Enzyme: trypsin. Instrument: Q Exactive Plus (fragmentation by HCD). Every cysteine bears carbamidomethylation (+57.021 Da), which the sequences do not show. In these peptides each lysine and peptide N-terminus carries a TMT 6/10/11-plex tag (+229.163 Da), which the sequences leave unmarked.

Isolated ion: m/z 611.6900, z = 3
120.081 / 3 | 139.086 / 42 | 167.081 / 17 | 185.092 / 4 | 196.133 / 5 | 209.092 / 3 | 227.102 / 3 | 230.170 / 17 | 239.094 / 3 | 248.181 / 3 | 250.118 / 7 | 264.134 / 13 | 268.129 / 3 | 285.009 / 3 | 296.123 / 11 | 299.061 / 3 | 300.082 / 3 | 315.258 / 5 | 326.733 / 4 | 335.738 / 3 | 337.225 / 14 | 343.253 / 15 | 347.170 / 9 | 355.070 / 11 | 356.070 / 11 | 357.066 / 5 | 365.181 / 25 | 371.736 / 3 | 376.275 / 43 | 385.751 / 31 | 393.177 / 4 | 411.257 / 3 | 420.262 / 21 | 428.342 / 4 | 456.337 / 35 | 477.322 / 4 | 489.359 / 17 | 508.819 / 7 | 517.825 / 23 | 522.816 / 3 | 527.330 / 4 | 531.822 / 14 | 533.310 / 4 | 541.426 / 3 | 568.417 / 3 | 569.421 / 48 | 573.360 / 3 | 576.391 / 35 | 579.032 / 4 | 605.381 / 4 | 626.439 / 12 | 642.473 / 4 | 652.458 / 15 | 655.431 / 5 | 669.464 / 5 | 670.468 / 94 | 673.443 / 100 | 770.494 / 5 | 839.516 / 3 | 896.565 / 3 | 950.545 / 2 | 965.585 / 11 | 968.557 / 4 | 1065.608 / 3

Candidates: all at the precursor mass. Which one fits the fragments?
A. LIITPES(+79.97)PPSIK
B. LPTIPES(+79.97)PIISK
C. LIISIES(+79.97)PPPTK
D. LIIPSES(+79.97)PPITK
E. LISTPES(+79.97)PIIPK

A fits best.

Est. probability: 99%
Fragment matches: 376.275: y1 +K | 489.359: y2 +I | 576.391: y3 +S | 673.443: y4 +P | 337.225: y4²⁺ | 770.494: y5 +P | 385.751: y5²⁺ | 343.253: b1 +L | 456.337: b2 +I | 569.421: b3 +I | 670.468: b4 +T | 896.565: b6 +PE | 655.431: y4-H2O | 839.516: y6-H3PO4 | 420.262: y6-H3PO4²⁺ | 968.557: y7-H3PO4 | 1065.608: y8-H3PO4 | 533.310: y8-H3PO4²⁺ | 652.458: b4-H2O | 965.585: b7-H3PO4 | 315.258: a1 | 428.342: a2 | 541.426: a3 | 642.473: a4 | 579.032: precursor-H3PO4³⁺ | 167.081: int. PS-H2O | 185.092: int. PS | 209.092: int. PE-H2O | 227.102: int. PE | 230.170: cleaved tag